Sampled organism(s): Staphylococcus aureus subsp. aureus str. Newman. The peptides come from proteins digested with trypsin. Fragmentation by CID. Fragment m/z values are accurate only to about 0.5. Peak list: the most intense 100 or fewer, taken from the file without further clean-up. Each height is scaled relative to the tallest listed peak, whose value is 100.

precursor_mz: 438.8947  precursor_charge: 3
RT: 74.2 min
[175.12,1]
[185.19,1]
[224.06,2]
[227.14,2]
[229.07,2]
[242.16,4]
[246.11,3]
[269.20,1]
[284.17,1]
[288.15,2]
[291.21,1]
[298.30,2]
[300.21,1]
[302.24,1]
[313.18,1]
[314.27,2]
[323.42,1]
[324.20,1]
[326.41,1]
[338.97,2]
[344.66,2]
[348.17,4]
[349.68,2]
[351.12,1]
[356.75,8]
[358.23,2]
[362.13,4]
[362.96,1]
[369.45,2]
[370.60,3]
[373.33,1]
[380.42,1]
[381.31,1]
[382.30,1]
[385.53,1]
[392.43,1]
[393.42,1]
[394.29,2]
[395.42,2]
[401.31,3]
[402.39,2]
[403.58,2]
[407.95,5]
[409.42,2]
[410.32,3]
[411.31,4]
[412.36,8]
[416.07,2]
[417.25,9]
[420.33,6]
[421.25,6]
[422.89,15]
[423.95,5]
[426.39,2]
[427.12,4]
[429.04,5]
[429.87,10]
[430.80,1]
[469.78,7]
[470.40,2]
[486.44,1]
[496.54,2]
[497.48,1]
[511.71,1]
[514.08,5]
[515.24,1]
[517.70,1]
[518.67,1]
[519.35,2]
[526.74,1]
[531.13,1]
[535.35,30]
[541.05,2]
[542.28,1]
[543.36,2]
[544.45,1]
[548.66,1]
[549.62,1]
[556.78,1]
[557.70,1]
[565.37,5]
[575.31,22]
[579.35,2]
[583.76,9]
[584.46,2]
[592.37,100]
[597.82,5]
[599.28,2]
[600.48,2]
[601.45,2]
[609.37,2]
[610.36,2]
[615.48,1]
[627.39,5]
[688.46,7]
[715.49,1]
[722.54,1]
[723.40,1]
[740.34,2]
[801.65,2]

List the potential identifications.
MNMHILYNLR[+10.0083]
Estimated confidence: 99%

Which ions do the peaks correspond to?
246.11 is b2 | 314.27 is b5(2+) | 394.29 is y3-H2O | 401.31 is y6(2+) | 412.36 is y3 | 469.78 is y7(2+) | 535.35 is y8(2+) | 575.31 is y4 | 583.76 is y9-NH3(2+) or y9-H2O(2+) | 592.37 is y9(2+) | 627.39 is b5 | 688.46 is y5 | 740.34 is b6